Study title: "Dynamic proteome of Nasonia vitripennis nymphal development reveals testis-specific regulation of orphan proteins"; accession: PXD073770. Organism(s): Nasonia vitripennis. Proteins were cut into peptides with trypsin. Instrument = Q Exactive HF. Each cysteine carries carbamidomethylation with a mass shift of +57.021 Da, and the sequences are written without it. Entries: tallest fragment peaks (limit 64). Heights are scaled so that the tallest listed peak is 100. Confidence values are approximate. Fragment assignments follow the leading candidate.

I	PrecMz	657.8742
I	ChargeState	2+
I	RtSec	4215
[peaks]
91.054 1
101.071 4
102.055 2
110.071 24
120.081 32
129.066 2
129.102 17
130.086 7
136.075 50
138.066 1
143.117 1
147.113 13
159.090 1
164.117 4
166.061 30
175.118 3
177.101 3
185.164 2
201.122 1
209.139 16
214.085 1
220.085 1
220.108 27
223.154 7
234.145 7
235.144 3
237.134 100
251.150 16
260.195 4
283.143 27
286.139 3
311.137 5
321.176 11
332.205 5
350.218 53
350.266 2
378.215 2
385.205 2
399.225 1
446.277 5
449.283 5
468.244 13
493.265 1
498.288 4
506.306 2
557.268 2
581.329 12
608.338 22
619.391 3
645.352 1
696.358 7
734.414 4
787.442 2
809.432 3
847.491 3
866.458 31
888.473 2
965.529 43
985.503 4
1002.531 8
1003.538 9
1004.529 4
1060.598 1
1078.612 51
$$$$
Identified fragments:
147.113	y1
234.145	y2
321.176	y3
468.244	y4
581.329	y5
696.358	y6
809.432	y7
866.458	y8
965.529	y9
1078.612	y10
608.338	y11²⁺
237.134	b2
350.218	b3
449.283	b4
506.306	b5
619.391	b6
734.414	b7
129.102	y1-H2O
130.086	y1-NH3
1060.598	y10-H2O
332.205	b3-H2O
209.139	a2
223.154	HL-CO internal
251.150	HL internal
286.139	GID internal
385.205	VGID internal
399.225	GIDI internal
110.071	Imm-H
120.081	Imm-F
Candidate: VHLVGIDIFSSK, high, 99%
Modifications: none; Chemical formula: C61H99N15O17; Cleavages seen: 11 of 11; Species: Nasonia vitripennis; Stretches of unproven order: none